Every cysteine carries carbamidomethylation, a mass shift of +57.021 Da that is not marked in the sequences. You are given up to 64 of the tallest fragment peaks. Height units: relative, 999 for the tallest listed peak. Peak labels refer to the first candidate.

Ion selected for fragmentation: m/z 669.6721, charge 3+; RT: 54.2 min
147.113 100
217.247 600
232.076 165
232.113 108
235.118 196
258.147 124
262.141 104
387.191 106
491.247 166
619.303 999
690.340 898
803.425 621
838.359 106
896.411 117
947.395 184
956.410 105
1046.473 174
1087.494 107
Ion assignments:
- y1 +K, 147.113
- y4 +SQE, 491.247
- y6 +GA, 619.303
- y7 +A, 690.340
- y8 +L, 803.425
- b3 +EEK, 387.191
- y2-18, 258.147
- b10-18, 1087.494
Ranking:
1) EEKEQTVGGFVLAGASQEK	strong
Modified residues: none
Calculated monoisotopic mass: 2005.9956 Da
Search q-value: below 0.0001
From protein: Co-chaperonin GroES (groES, Q8CWW5)
Protein's organism: Streptococcus mutans
Order not fixed by the main ion series: E1-K3, E4-V11, G14-A15, S16-E18

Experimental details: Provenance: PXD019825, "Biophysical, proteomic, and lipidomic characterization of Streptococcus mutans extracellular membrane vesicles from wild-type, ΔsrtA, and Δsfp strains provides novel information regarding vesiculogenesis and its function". Organism(s): Streptococcus mutans serotype C. Conditions of this sample: material: cytoplasmic membrane; medium: Terleckyj defined medium; genotype: sfp deletion. The protein sample was treated with trypsin for digestion. Data acquired on Q Exactive HF.